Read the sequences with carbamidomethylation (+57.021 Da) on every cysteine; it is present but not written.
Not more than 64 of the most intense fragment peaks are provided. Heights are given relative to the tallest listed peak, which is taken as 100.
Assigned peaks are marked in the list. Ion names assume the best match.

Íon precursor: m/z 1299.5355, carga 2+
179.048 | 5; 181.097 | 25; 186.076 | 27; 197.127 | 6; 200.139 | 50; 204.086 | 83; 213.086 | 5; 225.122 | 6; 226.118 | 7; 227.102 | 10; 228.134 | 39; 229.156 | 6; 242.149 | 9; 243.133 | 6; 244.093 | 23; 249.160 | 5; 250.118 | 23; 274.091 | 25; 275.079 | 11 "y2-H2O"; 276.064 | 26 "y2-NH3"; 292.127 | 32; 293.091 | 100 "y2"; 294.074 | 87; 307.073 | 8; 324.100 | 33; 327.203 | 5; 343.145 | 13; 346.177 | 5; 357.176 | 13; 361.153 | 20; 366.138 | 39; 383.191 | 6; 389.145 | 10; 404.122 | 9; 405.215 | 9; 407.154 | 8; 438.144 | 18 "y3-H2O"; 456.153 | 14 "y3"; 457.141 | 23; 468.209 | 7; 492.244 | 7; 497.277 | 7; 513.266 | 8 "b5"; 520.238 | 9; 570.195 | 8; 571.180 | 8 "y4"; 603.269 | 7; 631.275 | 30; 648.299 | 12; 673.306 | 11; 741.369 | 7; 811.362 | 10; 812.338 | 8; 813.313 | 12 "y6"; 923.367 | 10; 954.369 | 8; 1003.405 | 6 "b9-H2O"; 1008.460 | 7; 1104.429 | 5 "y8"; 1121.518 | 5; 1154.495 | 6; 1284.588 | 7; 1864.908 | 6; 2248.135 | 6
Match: GIVDQCCTSICSLYQLEN(+0.98)YCN
Est. probability: 0.60
Next best: GIVDQCCTSICSLYQ(+0.98)LENYCN [0.25]
Measured neutral mass: 2597.056 Da

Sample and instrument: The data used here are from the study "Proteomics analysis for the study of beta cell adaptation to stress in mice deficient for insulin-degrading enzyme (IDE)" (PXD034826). Sample origin: Mus musculus. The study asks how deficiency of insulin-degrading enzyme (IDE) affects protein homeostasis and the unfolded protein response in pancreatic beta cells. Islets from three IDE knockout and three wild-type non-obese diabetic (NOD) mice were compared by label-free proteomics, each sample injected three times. The sample: strain: NOD; material: pancreatic islets. Proteolytic enzyme: trypsin. The instrument was timsTOF. Charge deconvolution was applied to those fragments whose charge was readable.